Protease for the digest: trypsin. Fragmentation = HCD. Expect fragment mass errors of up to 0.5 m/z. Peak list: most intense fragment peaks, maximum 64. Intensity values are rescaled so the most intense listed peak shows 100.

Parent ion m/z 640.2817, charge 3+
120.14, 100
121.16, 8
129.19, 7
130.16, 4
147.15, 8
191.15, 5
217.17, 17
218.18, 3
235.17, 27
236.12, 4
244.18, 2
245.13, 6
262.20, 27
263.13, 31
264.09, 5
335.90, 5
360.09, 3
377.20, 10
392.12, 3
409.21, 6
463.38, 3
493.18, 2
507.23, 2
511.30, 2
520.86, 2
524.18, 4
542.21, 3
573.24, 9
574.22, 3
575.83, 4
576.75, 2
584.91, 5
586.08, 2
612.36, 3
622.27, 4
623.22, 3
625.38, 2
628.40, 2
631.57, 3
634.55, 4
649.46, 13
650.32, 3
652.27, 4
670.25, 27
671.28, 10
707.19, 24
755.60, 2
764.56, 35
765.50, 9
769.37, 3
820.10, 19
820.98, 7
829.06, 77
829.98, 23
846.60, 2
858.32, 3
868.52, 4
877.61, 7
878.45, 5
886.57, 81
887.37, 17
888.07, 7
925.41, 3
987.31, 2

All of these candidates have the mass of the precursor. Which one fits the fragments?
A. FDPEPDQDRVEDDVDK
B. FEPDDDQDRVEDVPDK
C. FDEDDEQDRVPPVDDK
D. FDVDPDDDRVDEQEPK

C, which is FDEDDEQDRVPPVDDK.

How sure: very high
Fragment annotation:
imm. F: 120.14
y(1): 147.15
a(2): 235.17
y(2): 262.20
b(2): 263.13
y(3): 377.20
b(3): 392.12
y(8)++: 463.38
b(4): 507.23
y(9)++: 520.86
y(5): 573.24
y(5) 13C: 574.22
y(10)++: 584.91
b(5): 622.27
b(10)++: 625.38
y(11)++: 649.46
y(6): 670.25
y(6) 13C: 671.28
y(12)++: 707.19
y(13)++: 764.56
y(7): 769.37
y(14)++: 829.06
y(15)++: 886.57